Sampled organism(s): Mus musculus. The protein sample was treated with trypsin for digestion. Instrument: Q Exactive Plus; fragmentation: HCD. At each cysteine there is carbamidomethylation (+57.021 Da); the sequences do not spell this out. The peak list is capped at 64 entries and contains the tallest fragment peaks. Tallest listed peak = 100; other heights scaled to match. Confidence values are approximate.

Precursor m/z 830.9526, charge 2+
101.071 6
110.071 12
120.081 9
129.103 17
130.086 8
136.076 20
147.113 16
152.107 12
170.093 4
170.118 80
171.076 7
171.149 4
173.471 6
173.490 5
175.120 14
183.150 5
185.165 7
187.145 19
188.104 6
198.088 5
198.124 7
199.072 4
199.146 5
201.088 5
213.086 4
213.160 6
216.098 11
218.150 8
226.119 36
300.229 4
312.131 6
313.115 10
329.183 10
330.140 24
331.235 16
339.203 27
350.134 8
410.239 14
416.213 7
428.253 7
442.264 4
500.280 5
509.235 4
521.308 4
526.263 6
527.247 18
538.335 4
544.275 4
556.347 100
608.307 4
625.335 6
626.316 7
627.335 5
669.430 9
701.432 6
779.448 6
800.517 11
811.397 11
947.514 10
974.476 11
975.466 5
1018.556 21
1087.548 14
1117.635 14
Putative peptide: QSGGK(+86.04)VADYIPQLAK
Reliability: 90%
Calculated mass: 1659.8832 Da | Mass error: +4.5 ppm | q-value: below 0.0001 | Source protein: Glutaminase kidney isoform, mitochondrial (Gls, D3Z7P3) | Residues: 246-260 | Organism: Mus musculus | Precursor neutral mass: 1659.891 Da
Fragment annotation: 101.07: a1, 129.10: y1-H2O, 130.09: y1-NH3, 136.08: Imm-Y, 147.11: y1, 188.10: a2, 198.09: b2-H2O, 198.12: int PQ-CO, 199.07: b2-NH3, 216.10: b2, 218.15: y2, 226.12: int PQ, 312.13: b4-H2O, 313.12: b4-NH3, 329.18: int GGK(+86.04), 330.14: b4, 331.24: y3, 339.20: int IPQ, 350.13: int ADY, 410.24: int PQLA, 416.21: int SGGK(+86.04), 428.25: int GGK(+86.04)V, 442.26: y4-NH3, 526.26: b5-H2O, 527.25: b5-NH3, 544.28: b5, 556.35: y5, 625.34: b6-H2O, 626.32: b6-NH3, 669.43: y6, 811.40: b8-H2O, 947.51: y8, 1018.56: y9, 1087.55: b10-H2O, 1117.64: y10